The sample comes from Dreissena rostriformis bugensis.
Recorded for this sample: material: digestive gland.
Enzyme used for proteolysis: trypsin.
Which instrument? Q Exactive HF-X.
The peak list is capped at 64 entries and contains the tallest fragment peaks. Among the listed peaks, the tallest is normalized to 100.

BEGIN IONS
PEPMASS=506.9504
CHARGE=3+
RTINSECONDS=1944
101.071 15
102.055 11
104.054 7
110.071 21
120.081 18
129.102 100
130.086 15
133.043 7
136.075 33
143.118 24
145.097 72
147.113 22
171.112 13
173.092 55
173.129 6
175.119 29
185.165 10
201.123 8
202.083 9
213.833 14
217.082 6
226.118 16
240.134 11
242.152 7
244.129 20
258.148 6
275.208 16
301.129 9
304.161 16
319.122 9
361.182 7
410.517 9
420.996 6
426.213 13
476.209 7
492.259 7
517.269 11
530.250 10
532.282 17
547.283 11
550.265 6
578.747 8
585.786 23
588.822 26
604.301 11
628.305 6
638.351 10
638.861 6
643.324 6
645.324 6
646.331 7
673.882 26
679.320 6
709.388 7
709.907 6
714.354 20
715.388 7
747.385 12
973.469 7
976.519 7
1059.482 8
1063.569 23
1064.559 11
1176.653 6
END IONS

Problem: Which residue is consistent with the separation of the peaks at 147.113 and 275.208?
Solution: They sit 128.095 apart, and that matches lysine (K) (residue mass 128.095).

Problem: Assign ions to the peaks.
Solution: y1 at 147.113; y2 at 275.208; y6 at 747.385; y8 at 976.519; y9 at 1063.569; y9^2 at 532.282; y10 at 1176.653; y10^2 at 588.822; y11^2 at 638.351; y12^2 at 673.882; y13^2 at 709.388; b2 at 173.092; b3 at 244.129; y1-H2O at 129.102; y1-NH3 at 130.086; b3-H2O at 226.118; a2 at 145.097; internal AAV at 242.152; imm E at 102.055

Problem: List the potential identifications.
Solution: TAAVISTKDEVEKK (0.99)

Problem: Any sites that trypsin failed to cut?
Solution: Missed cleavage count: 2; located after K8 and K13.

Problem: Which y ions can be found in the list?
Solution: y1, y2, y6, y8, y9, y10, y11, y12 and y13.